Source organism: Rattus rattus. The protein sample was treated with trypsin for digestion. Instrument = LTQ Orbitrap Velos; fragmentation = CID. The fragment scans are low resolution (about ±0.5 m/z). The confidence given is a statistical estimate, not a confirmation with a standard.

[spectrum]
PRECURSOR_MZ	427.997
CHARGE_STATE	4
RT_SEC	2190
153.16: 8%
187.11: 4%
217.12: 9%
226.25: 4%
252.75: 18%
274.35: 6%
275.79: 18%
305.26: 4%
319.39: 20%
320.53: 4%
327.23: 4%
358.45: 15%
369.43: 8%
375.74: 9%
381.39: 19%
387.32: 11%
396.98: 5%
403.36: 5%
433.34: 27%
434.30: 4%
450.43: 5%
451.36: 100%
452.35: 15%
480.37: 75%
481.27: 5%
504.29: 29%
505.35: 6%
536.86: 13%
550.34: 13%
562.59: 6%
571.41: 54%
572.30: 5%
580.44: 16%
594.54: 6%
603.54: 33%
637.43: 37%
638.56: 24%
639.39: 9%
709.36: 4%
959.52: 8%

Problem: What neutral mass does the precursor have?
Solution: 1707.959 Da [(m/z − 1.00728) × 4].

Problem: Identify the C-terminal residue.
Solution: K, lysine.

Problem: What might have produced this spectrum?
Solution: [iTRAQ8plex]-QAPDNEISVK[iTRAQ8plex]
Confidence in the match: 99%
Competing matches: nothing close

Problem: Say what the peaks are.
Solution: 451.36 y1, 480.37 b6^2, 571.41 b8-H2O^2, 637.43 y3, 603.54 y8^2, 504.29 b2, 433.34 b1, 319.39 y3^2, 252.75 b2^2, 275.79 y2^2, 580.44 b8^2, 452.35 y1 13C, 550.34 y2, 536.86 b7^2, 375.74 y4^2, 959.52 b6, 594.54 y8-H2O^2, 505.35 b2 13C, 226.25 y1^2